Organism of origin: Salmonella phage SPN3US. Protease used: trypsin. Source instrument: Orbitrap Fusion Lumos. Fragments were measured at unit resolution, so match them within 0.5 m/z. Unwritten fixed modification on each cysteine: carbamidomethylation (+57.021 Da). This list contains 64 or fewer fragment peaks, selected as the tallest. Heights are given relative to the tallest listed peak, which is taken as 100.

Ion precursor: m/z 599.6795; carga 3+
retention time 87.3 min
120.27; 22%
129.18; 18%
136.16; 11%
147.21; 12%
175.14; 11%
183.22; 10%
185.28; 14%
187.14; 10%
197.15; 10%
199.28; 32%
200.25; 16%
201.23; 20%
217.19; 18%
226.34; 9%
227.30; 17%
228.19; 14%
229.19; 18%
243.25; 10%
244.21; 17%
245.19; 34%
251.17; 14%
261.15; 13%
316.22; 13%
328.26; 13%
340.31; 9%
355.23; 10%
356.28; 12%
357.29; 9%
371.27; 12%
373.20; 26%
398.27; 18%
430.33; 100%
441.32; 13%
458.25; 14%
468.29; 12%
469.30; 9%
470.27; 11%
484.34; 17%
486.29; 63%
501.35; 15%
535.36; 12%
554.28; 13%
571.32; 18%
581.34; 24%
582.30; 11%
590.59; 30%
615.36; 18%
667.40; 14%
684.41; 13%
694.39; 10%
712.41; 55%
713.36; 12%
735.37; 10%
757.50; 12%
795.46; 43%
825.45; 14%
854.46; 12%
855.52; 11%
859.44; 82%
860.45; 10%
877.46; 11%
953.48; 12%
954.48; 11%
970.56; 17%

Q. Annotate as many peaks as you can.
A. y1 +K (147.21), y2 +N (261.15), y6 (615.36), y8 +PM[Oxidation] (859.44), y8++ (430.33), b2 +II (227.30), b8 (825.45), y3-H2O (356.28), b6-H2O (581.34), b7-H2O (694.39), a2 (199.28), y4++ or y2-NH3 (244.21), b7 or b14++ (712.41), b6-H2O M+1 (582.30), y8 M+1 (860.45)

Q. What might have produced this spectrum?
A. IIDGAELLIPM[Oxidation]AGLINK (confidence 99%)

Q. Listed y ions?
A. y1, y2, y6 and y8.

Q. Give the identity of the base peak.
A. The ion y8++ accounts for m/z 430.33: the last 8 residues (PMAGLINK), charge 2+.

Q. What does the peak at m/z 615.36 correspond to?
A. m/z 615.36: y6, the last 6 residues (AGLINK), charge 1+.

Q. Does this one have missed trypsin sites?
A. No.